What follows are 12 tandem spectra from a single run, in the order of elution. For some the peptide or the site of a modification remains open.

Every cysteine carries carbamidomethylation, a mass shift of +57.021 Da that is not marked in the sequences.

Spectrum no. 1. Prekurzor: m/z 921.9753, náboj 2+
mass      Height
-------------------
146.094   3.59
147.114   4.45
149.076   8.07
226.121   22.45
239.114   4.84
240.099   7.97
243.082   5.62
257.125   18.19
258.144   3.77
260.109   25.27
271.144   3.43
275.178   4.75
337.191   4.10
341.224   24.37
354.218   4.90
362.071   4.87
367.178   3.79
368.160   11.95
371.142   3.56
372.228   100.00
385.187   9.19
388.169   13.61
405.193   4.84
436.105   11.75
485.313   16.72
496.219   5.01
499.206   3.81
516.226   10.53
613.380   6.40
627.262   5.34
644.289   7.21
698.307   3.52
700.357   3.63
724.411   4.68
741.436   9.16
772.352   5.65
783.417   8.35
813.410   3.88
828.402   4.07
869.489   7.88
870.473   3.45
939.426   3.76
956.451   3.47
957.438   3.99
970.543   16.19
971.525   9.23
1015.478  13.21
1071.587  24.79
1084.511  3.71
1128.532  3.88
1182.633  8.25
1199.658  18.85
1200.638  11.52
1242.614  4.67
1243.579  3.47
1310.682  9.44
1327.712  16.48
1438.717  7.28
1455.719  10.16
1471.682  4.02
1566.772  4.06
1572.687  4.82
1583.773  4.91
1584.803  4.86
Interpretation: MQQQQQTTQQQLPQK (confidence 0.99)
Peak annotations:
147.11,y1
226.12,internal PQ
243.08,b2-NH3
257.13,internal QQ
260.11,b2
275.18,y2
354.22,y3-H2O
371.14,b3-NH3
372.23,y3
385.19,internal QQQ
388.17,b3
485.31,y4
499.21,b4-NH3
516.23,b4
613.38,y5
627.26,b5-NH3
644.29,b5
724.41,y6-NH3
741.44,y6
772.35,b6
783.42,y13-H2O^2
869.49,y7
970.54,y8
1071.59,y9
1182.63,y10-NH3
1199.66,y10
1310.68,y11-NH3
1327.71,y11

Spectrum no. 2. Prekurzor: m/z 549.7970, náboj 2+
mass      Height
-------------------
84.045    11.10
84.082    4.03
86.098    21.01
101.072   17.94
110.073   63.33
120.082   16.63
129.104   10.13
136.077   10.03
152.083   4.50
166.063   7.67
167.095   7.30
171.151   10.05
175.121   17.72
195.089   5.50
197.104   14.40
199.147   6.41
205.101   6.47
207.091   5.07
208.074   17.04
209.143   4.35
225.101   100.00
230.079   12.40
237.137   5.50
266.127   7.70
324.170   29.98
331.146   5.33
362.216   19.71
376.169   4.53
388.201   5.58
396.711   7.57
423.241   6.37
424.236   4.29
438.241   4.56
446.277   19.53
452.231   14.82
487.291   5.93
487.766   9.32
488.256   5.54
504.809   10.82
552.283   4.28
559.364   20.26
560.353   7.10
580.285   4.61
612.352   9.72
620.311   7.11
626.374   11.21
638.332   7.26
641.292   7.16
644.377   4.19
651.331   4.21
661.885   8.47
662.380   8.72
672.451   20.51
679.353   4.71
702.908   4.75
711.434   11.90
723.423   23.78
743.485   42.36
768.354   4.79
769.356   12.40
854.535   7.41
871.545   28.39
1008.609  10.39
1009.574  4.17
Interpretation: FGGNPPVTGPR (confidence 0.45)
Peak annotations:
120.08,imm. F
175.12,y1
362.22,y7^2
626.37,y6
651.33,b7-H2O
723.42,y7

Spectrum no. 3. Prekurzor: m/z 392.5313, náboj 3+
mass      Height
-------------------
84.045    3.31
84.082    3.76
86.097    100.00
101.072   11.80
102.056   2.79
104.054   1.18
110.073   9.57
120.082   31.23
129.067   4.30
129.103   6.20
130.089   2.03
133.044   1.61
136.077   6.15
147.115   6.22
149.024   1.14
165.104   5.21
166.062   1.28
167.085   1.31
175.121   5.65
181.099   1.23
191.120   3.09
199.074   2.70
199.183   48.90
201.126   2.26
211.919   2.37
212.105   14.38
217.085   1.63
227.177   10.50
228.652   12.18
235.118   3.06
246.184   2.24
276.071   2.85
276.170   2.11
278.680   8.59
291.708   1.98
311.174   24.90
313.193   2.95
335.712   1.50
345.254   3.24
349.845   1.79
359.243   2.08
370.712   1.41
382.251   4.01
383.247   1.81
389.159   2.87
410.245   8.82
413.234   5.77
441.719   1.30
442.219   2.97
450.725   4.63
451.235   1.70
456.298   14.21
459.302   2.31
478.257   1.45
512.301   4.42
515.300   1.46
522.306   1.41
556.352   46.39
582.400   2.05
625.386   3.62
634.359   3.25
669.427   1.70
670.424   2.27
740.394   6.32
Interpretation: GAFCDLVHTR (confidence 0.95)
Peak annotations:
86.10,imm. L/I
101.07,a2
110.07,imm. H
120.08,imm. F
129.07,b2
133.04,imm. C(cam)
175.12,y1
276.17,y2
349.85,y8^3
370.71,y6^2
413.23,y3
441.72,y7-H2O^2
450.73,y7^2
512.30,y4
625.39,y5

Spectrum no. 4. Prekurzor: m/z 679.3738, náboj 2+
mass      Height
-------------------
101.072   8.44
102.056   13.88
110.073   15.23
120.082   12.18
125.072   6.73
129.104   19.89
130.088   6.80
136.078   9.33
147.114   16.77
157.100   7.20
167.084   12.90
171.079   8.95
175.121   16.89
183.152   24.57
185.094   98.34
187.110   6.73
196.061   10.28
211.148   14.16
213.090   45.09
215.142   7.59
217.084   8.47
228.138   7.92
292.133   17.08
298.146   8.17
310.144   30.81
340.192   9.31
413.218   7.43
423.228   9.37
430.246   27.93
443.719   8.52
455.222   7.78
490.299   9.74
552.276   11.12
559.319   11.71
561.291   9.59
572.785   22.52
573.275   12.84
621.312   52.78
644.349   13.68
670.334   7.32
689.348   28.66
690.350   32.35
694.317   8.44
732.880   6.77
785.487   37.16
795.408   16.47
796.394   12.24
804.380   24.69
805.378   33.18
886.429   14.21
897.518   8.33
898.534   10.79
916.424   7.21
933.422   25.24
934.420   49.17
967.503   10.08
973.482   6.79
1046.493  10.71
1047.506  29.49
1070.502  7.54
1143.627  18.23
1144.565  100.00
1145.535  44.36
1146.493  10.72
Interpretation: unknown

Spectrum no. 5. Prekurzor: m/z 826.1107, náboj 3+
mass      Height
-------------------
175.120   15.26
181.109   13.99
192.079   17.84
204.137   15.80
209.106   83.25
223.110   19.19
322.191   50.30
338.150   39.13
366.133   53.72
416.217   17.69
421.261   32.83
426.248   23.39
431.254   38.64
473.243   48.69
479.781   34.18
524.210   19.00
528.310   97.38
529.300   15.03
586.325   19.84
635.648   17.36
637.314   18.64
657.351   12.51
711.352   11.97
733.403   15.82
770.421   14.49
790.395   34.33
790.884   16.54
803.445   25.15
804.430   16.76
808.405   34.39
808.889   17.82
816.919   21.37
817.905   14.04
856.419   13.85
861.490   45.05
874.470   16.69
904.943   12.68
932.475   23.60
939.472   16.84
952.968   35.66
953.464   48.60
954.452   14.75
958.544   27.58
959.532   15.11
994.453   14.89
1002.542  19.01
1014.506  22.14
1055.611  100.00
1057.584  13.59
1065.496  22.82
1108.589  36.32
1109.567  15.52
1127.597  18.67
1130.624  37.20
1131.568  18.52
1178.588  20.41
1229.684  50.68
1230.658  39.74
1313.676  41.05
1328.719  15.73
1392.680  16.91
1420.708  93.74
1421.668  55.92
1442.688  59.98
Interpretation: RPAPGPAVDASGGSAEPPPPLQPPGR at M+1 (confidence 0.75)
Peak annotations:
175.12,y1
426.25,y4
431.25,y8^2
479.78,y9^2
528.31,y10^2
637.31,b15-H2O^2
856.42,b19^2
861.49,y8
904.94,b20^2
952.97,b21-NH3^2
953.46,b21-NH3^2 isotope
958.54,y9
1055.61,y10
1420.71,b16

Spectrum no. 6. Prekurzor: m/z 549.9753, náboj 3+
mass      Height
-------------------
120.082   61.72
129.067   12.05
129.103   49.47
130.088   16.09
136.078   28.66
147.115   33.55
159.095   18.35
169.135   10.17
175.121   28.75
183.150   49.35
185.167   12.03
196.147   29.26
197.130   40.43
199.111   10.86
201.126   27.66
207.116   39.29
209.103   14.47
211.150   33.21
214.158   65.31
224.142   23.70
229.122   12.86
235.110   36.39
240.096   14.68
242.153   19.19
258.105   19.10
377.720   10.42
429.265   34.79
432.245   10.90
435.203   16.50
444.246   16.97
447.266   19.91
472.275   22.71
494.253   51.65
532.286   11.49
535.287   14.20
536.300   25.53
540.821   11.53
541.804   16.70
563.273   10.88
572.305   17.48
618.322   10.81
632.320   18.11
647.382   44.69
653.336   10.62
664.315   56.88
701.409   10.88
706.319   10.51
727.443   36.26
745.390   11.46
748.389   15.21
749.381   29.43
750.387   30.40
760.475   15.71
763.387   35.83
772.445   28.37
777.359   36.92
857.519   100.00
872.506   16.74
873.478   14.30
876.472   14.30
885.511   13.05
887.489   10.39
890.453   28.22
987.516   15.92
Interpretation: NKPLFTALVTQCQK (confidence 0.90)
Peak annotations:
120.08,imm. F
129.10,y1-H2O
130.09,y1-NH3
147.12,y1
377.72,b7-H2O^2
435.20,y3
563.27,y4
664.32,y5
701.41,b6
763.39,y6
772.45,b7
876.47,y7

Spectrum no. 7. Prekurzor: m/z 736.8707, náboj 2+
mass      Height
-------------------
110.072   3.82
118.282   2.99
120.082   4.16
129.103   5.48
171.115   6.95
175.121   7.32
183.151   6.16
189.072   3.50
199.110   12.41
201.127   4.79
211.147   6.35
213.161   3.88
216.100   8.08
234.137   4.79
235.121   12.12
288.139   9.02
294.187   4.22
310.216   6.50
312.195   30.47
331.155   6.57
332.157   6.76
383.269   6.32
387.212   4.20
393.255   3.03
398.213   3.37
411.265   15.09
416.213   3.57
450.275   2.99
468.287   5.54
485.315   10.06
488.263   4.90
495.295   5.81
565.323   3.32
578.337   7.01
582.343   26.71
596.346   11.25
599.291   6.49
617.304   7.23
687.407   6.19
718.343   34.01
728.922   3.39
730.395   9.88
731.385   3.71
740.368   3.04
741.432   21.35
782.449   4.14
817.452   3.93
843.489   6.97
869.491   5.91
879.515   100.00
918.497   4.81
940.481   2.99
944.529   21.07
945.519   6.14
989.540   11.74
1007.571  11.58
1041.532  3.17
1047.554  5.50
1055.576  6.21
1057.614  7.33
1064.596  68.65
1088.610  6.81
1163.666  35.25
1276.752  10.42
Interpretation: DSSQWQPLIQDR (confidence 0.45)
Peak annotations:
175.12,y1
741.43,y6
869.49,y7
1055.58,y8

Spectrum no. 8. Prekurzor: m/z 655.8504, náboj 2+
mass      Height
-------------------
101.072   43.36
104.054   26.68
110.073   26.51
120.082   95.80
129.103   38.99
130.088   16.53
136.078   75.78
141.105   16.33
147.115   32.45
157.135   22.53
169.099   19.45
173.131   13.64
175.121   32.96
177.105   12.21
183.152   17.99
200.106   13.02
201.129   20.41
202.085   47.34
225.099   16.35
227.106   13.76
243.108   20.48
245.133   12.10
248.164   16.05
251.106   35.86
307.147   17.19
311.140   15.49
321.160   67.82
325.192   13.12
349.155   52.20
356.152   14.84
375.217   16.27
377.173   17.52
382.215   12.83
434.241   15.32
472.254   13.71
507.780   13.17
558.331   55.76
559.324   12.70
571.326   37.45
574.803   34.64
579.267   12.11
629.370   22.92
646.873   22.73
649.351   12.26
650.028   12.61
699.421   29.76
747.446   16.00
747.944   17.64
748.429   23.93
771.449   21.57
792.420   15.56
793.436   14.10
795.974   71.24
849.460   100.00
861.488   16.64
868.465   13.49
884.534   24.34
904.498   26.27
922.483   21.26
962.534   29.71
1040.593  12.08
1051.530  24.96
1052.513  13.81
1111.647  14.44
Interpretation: SGGFIGYAPNLSK (confidence 0.99)
Peak annotations:
120.08,imm. F
129.10,y1-H2O
130.09,y1-NH3
136.08,imm. Y
147.12,y1
202.09,b3
321.16,a4
325.19,internal PNL
349.16,b4
558.33,y5
629.37,y6
849.46,y8

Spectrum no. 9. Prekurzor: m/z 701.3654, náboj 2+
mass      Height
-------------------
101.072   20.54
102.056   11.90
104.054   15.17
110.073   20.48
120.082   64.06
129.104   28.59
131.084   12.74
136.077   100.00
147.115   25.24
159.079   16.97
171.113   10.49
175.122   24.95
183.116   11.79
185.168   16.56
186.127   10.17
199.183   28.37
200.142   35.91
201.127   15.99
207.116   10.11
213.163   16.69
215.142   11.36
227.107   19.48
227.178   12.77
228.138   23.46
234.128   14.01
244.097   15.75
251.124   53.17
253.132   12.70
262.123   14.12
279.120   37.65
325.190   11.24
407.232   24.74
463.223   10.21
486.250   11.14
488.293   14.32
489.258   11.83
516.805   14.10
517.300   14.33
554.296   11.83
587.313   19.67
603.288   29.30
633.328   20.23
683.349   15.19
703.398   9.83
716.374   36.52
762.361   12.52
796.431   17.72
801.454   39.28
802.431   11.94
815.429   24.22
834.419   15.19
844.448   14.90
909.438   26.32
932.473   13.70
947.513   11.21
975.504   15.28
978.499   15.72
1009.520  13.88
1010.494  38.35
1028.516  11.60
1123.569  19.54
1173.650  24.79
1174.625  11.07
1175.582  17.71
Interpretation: SASFNVIEFPYK (confidence 0.80)
Peak annotations:
102.06,imm. E
120.08,imm. F
129.10,y1-H2O
131.08,a2
136.08,imm. Y
147.12,y1
159.08,b2
407.23,y3
554.30,y4
683.35,y5
796.43,y6
1009.52,y8

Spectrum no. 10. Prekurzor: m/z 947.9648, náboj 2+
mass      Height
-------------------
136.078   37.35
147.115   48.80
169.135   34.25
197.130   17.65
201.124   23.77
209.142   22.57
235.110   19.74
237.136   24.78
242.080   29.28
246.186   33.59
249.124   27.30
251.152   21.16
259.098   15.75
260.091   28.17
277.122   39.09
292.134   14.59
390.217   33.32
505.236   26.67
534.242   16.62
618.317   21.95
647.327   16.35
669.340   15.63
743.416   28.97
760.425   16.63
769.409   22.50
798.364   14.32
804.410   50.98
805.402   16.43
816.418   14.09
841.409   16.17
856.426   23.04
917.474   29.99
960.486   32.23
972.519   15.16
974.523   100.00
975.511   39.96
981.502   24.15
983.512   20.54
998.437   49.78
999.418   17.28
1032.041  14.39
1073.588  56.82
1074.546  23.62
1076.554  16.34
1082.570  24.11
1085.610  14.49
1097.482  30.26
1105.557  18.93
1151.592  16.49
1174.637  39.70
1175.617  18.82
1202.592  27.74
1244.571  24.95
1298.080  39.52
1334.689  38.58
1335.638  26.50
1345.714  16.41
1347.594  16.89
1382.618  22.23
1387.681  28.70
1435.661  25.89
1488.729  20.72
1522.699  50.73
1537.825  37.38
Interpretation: DSGLSTCTVGLWIDAGSR (confidence 0.99)
Peak annotations:
242.08,b3-H2O
260.09,b3
390.22,y4
505.24,y5
618.32,y6
804.41,y7
917.47,y8
974.52,y9
1073.59,y10
1174.64,y11
1334.69,y12

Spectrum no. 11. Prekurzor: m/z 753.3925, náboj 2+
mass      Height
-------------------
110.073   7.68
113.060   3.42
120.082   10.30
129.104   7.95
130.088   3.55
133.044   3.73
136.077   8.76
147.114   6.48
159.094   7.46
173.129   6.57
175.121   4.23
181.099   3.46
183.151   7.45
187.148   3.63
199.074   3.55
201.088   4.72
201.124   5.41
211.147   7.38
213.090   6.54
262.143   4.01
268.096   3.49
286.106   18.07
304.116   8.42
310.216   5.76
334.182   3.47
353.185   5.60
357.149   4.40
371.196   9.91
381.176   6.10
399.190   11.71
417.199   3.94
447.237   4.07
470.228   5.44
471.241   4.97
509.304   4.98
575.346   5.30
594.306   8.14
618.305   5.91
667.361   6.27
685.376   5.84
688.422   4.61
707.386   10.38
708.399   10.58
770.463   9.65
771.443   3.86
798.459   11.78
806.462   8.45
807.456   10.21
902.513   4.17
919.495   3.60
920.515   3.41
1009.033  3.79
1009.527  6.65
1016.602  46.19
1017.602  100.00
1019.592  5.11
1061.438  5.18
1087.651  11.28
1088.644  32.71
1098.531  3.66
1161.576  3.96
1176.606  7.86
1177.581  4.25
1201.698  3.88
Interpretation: ETVCNDVLSLLDK (confidence 0.85)
Peak annotations:
129.10,y1-H2O
130.09,y1-NH3
133.04,imm. C(cam)
147.11,y1
213.09,b2-H2O
262.14,y2
575.35,y5
1176.61,y10

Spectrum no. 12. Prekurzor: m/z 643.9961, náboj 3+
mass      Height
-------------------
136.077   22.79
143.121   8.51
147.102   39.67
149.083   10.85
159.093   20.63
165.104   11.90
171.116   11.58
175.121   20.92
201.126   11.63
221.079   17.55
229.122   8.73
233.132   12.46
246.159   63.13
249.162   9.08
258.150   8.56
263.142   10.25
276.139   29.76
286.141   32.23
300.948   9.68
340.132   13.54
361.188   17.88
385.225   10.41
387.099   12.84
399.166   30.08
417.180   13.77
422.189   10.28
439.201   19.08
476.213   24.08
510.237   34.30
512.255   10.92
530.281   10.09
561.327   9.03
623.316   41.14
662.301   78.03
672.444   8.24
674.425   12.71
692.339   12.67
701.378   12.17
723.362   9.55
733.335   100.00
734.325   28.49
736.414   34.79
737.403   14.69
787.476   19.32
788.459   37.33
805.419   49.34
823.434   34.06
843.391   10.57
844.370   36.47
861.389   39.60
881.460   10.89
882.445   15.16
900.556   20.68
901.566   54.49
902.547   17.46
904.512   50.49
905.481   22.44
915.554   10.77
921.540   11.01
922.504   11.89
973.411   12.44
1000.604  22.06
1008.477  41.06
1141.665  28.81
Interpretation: SDHVALLSVFQAWDDAR (confidence 0.99)
Peak annotations:
143.12,internal VA-CO
159.09,imm. W
171.12,internal VA
175.12,y1
201.13,internal LS
246.16,y2
276.14,internal FQ
340.13,b3
361.19,y3
422.19,y7-H2O^2
439.20,b4
476.21,y4
510.24,b5
623.32,b6
662.30,y5
733.34,y6
736.41,b7
805.42,b8-H2O
823.43,b8
843.39,y7-H2O
844.37,y7-NH3
861.39,y7
904.51,b9-H2O
922.50,b9
1008.48,y8

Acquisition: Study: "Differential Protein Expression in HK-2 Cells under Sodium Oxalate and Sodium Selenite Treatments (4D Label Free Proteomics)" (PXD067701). The sample originates from Homo sapiens. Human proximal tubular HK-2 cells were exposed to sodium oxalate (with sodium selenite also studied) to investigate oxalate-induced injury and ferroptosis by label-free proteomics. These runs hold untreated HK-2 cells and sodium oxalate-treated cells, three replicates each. Recorded for this sample: strain: HK-2; material: cells. Proteolytic enzyme: trypsin. MS instrument: Q Exactive | fragmentation: HCD.